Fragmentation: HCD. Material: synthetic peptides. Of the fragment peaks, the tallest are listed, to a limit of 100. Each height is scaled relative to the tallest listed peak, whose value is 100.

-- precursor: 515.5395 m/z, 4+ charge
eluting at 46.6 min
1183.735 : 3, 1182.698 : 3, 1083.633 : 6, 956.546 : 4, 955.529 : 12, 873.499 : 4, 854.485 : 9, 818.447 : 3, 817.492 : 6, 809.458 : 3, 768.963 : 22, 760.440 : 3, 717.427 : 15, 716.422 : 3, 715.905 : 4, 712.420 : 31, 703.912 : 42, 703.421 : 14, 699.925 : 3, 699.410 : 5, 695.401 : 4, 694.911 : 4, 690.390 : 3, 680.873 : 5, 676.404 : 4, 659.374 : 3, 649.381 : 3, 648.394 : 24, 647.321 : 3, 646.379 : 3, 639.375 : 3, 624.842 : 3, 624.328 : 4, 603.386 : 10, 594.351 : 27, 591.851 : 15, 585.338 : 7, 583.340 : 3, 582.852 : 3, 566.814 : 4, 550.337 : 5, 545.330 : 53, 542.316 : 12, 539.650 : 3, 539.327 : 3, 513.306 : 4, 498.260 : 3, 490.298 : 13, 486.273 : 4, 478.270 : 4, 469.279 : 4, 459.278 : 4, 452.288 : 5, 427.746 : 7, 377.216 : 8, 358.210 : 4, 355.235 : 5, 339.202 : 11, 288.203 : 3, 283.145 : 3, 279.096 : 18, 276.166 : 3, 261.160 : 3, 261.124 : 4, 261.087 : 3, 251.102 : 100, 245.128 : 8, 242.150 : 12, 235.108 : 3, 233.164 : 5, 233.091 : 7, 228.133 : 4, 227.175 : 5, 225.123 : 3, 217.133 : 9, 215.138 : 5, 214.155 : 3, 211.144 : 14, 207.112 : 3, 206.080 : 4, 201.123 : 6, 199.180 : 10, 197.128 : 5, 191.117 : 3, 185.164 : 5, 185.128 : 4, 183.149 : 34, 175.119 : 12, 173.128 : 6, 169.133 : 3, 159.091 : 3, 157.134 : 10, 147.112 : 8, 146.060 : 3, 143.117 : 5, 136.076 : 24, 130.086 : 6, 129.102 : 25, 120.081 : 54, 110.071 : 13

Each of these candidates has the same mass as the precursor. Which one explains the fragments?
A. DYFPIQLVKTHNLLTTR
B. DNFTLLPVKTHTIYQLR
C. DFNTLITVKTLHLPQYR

DYFPIQLVKTHNLLTTR, choice A.

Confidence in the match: 99%
Peak assignments: 251.102 (a2); 120.081 (F immonium); 545.330 (y14+++); 703.912 (y12-NH3++); 183.149 (internal PI-CO); 712.420 (y12++); 594.351 (y15+++); 136.076 (Y immonium); 648.394 (y11++); 768.963 (y13++); 279.096 (b2); 591.851 (y10++); 717.427 (y6); 211.144 (internal PI); 703.421 (y12-H2O++); 490.298 (y4); 110.071 (H immonium); 955.529 (y8); 175.119 (y1); 542.316 (y9++); 242.150 (internal IQ); 339.202 (internal PIQ); 199.180 (internal LL-CO); 603.386 (y5); 854.485 (y7); 217.133 (internal FP-CO); 377.216 (y3); 245.128 (internal FP); 427.746 (y7++); 817.492 (y14++); 1083.633 (y9); 355.235 (internal IQL); 227.175 (internal LL); 197.128 (internal LT-H2O); 215.138 (internal LT); 699.410 (y6-H2O); 452.288 (internal PIQL); 478.270 (y8++); 228.133 (internal NL); 486.273 (internal FPIQ); 358.210 (internal FPI); 261.087 (b2-H2O); 1182.698 (y10); 582.852 (y10-H2O++); 276.166 (y2); 214.155 (internal IQ-CO); 583.340 (y10-NH3++)